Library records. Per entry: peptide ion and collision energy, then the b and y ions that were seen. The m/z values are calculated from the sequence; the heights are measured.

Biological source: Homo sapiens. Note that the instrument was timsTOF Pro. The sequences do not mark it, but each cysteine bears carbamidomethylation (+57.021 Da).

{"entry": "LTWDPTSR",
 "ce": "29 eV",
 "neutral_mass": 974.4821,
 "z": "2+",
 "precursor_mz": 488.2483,
 "peaks": [[262.151, 154, "y2"], [363.199, 131, "y3"], [460.251, 999, "y4"], [516.245, 74, "b4"], [575.278, 447, "y5"], [761.358, 539, "y6"], [862.405, 352, "y7"]]}

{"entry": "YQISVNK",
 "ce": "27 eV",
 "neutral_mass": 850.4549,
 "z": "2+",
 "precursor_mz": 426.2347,
 "peaks": [[261.156, 581, "y2"], [292.129, 527, "b2"], [360.224, 318, "y3"], [447.256, 577, "y4"], [492.245, 348, "b4"], [560.340, 939, "y5"], [688.399, 999, "y6"]]}

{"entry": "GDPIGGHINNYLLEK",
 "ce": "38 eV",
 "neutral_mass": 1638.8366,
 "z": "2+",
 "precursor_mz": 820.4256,
 "peaks": [[270.108, 365, "b3"], [389.239, 443, "y3"], [440.214, 342, "b5"], [497.235, 640, "b6"], [502.324, 455, "y4"], [634.294, 814, "b7"], [665.387, 51, "y5"], [747.378, 213, "b8"], [779.430, 393, "y6"], [861.421, 517, "b9"], [893.473, 314, "y7"], [975.464, 191, "b10"], [1006.557, 320, "y8"], [1138.528, 281, "b11"], [1143.616, 354, "y9"], [1200.637, 427, "y10"], [1251.612, 107, "b12"], [1257.659, 999, "y11"], [1364.696, 168, "b13"], [1467.795, 51, "y13"], [1493.738, 157, "b14"]]}

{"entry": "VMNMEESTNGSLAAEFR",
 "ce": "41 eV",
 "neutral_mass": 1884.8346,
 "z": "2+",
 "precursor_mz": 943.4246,
 "peaks": [[345.159, 753, "b3"], [451.230, 611, "y3"], [522.267, 650, "y4"], [593.304, 777, "y5"], [605.242, 761, "b5"], [706.388, 602, "y6"], [734.285, 658, "b6"], [793.420, 468, "y7"], [850.442, 999, "y8"], [922.365, 555, "b8"], [964.485, 79, "y9"], [1036.407, 380, "b9"], [1065.532, 975, "y10"], [1093.429, 491, "b10"], [1152.564, 817, "y11"], [1180.461, 476, "b11"], [1281.607, 436, "y12"], [1410.650, 539, "y13"]]}

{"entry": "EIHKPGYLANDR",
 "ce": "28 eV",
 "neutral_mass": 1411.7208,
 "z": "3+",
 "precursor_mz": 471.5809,
 "peaks": [[238.117, 735, "y4²⁺"], [404.189, 999, "y3"], [453.227, 591, "y8²⁺"], [475.226, 922, "y4"], [585.804, 207, "y10²⁺"], [588.310, 461, "y5"], [662.362, 307, "b6"], [808.395, 240, "y7"], [905.448, 629, "y8"], [1009.547, 346, "b9"]]}

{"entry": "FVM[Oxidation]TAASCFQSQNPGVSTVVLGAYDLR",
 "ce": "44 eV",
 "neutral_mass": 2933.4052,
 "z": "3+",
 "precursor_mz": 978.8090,
 "peaks": [[566.293, 500, "y4"], [844.952, 860, "y16²⁺"], [884.364, 999, "b8"], [1149.563, 675, "y21²⁺"], [1220.600, 546, "y23²⁺"], [1446.795, 592, "y14"], [1560.838, 361, "y15"]]}

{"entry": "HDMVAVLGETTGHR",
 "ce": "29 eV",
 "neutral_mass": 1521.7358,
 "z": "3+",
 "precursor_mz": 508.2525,
 "peaks": [[253.093, 387, "b2"], [286.151, 448, "y5²⁺"], [369.199, 250, "y3"], [384.134, 205, "b3"], [470.247, 215, "y4"], [483.202, 547, "b4"], [554.239, 999, "b5"], [571.295, 287, "y5"], [653.308, 376, "b6"], [700.337, 291, "y6"], [757.359, 472, "y7"], [766.392, 383, "b7"], [823.413, 226, "b8"], [870.443, 250, "y8"], [952.456, 175, "b9"], [1040.548, 270, "y10"]]}

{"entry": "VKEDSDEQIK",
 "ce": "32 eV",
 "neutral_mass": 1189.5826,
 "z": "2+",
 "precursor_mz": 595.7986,
 "peaks": [[472.240, 687, "b4"], [517.298, 632, "y4"], [632.325, 669, "y5"], [719.357, 358, "y6"], [803.342, 825, "b7"], [834.384, 697, "y7"], [963.427, 999, "y8"], [1044.484, 980, "b9"], [1091.521, 522, "y9"]]}